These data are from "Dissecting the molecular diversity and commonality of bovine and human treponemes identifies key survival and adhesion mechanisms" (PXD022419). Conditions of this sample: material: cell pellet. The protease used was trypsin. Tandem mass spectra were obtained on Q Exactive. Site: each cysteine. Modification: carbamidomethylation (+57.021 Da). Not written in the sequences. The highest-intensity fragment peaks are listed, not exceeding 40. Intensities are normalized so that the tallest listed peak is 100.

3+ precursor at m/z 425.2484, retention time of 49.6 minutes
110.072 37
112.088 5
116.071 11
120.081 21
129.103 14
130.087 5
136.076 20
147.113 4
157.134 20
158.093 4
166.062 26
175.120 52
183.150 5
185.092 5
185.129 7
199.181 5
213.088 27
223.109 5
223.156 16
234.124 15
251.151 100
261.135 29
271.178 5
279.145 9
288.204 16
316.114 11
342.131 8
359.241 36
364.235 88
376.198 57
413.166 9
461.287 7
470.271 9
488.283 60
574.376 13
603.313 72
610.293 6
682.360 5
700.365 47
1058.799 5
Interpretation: IHIPLPDEAIR
Confidence: 0.99
Calculated monoisotopic mass: 1272.7190 Da
Matched intensity: 73%
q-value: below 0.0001
From protein: ATPase, AAA family (TPHV1_10103, A0A0B7GTY6)
Protein positions: 207-217
Order not shown by the fragments: I1-H2
Fragment assignments:
110.072,immonium H
112.088,immonium R-NH3
157.134,internal AI-CO
158.093,y1-NH3+
175.120,y1+
185.092,internal PD-CO
185.129,internal AI
213.088,internal PD
223.156,a2+
251.151,b2+
271.178,y2-NH3+
288.204,y2+
316.114,internal DEA
342.131,internal PDE
359.241,y3+
364.235,b3+
413.166,internal PDEA
461.287,b4+
470.271,y4-H2O+
488.283,y4+
574.376,b5+
603.313,y5+
682.360,y6-H2O+
700.365,y6+